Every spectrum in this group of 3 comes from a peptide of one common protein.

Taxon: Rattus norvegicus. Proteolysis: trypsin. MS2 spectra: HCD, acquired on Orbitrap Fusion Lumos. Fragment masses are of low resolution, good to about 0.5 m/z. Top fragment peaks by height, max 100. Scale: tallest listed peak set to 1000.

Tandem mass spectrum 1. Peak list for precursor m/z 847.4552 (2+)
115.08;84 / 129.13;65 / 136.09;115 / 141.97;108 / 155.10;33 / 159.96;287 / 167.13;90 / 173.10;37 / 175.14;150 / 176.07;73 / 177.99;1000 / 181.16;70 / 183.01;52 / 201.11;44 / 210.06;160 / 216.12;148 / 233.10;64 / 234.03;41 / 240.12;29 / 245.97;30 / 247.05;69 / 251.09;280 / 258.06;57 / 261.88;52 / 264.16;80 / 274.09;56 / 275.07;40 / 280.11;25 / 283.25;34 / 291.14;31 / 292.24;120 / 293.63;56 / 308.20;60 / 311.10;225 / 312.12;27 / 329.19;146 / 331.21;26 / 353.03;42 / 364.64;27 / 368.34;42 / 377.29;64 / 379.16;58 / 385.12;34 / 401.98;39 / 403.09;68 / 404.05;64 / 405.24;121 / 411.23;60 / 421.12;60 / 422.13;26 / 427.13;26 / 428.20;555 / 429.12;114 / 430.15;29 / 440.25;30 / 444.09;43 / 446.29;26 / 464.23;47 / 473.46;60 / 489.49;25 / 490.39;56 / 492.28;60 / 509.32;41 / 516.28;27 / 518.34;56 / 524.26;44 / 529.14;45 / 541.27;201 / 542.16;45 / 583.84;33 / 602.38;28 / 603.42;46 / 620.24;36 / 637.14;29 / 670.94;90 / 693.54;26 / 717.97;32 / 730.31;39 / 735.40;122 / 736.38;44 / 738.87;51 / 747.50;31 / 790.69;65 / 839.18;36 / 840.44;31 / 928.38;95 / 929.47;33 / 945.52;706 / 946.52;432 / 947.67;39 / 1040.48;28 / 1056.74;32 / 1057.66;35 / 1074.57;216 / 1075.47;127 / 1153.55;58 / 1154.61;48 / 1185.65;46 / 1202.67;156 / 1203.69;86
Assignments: {"Imm-Y": 136.09, "a2": 173.10, "y1": 175.14, "b2-H2O": 183.01, "b2": 201.11, "y2": 274.09, "b3-H2O": 311.10, "b3": 329.19, "y3": 331.21, "y4-NH3": 411.23, "y4": 428.20, "y4 iso1": 429.12, "a4": 464.23, "b4": 492.28, "y5-NH3": 524.26, "y5": 541.27, "y5 iso1": 542.16, "b5": 620.24, "y6": 735.40, "y6 iso1": 736.38, "y8": 945.52, "y8 iso1": 946.52, "y9": 1074.57, "y9 iso1": 1075.47, "b9": 1153.55, "b9 iso1": 1154.61, "y10-NH3": 1185.65, "y10": 1202.67, "y10 iso1": 1203.69}
Match: LSQYQEPIH(cam)LPGVR, probability 0.90

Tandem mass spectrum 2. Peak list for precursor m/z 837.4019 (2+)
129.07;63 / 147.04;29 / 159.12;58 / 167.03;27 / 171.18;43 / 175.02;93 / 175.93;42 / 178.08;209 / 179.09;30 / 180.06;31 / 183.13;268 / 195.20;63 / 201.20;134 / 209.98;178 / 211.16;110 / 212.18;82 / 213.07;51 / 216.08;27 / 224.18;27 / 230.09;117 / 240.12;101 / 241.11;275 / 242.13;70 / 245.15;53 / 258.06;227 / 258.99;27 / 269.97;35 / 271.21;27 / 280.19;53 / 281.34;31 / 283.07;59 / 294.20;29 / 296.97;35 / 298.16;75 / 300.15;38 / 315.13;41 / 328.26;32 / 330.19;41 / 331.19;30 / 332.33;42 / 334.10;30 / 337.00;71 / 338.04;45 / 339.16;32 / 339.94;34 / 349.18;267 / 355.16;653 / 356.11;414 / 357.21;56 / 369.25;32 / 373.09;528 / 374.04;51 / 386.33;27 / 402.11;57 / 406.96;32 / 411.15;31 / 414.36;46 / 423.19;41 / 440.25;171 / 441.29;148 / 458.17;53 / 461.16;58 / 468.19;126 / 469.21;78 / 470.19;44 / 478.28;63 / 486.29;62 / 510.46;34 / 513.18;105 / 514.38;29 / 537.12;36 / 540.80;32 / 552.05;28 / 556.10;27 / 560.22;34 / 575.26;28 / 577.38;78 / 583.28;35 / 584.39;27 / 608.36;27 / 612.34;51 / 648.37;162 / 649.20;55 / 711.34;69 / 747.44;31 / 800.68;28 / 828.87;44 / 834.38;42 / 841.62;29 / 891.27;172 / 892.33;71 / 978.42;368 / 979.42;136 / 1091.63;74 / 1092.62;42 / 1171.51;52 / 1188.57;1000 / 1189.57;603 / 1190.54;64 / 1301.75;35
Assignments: {"Imm-W": 159.12, "y1": 175.02, "a2": 230.09, "b2-H2O": 240.12, "b2-NH3": 241.11, "b2": 258.06, "y2": 349.18, "b3-H2O": 355.16, "b3": 373.09, "b3 iso1": 374.04, "a4": 458.17, "y3-NH3": 461.16, "b4-H2O": 468.19, "y3": 478.28, "b4": 486.29, "y4-NH3": 560.22, "y4": 577.38, "b5": 583.28, "y5": 648.37, "y5 iso1": 649.20, "y6": 834.38, "y7": 891.27, "y7 iso1": 892.33, "y8": 978.42, "y8 iso1": 979.42, "y10-NH3": 1171.51, "y10": 1188.57, "y10 iso1": 1189.57}
Match: QEDIPISGWAVEC(pam)R, probability 0.90

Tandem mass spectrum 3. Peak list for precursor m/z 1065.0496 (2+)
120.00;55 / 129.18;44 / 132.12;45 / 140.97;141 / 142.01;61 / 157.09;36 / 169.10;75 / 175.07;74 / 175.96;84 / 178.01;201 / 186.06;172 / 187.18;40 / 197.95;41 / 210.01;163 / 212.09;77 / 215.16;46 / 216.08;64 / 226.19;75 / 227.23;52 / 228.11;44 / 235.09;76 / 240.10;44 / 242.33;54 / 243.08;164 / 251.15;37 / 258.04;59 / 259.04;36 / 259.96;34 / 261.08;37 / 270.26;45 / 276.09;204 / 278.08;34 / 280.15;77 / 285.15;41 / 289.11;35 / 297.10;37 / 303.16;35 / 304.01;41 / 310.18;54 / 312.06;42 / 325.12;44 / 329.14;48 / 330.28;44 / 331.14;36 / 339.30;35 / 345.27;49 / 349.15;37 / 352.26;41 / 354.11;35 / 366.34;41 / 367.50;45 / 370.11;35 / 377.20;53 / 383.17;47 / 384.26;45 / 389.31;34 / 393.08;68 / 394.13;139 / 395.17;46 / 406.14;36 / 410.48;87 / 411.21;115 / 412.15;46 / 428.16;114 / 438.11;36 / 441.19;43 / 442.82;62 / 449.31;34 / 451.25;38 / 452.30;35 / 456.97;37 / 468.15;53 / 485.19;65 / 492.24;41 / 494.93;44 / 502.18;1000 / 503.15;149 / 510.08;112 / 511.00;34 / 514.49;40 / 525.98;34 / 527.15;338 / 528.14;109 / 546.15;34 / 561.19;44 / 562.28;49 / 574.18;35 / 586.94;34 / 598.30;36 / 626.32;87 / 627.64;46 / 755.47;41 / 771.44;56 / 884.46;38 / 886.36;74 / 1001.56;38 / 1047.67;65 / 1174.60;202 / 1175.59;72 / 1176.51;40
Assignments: {"Imm-F": 120.00, "y1-H2O": 157.09, "y1": 175.07, "b2": 243.08, "y2": 276.09, "b3-NH3": 411.21, "b3": 428.16, "y4-NH3": 485.19, "y4": 502.18, "y4 iso1": 503.15, "b4-NH3": 510.08, "b4-NH3 iso1": 511.00, "b4": 527.15, "b4 iso1": 528.14, "a5": 598.30, "b5": 626.32, "b6": 755.47, "b7": 884.46, "y10": 1174.60, "y10 iso1": 1175.59}
Match: NQK(cam)VVEEAPSIFLDPETR, probability 0.85

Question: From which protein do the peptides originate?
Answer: Propionyl-CoA carboxylase alpha chain, mitochondrial (Pcca, P14882).

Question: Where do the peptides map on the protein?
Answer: NQKVVEEAPSIFLDPETR (305-322), QEDIPISGWAVECR (395-408), LSQYQEPIHLPGVR (426-439).

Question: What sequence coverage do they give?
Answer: That is 46 of 737 residues, so 6%.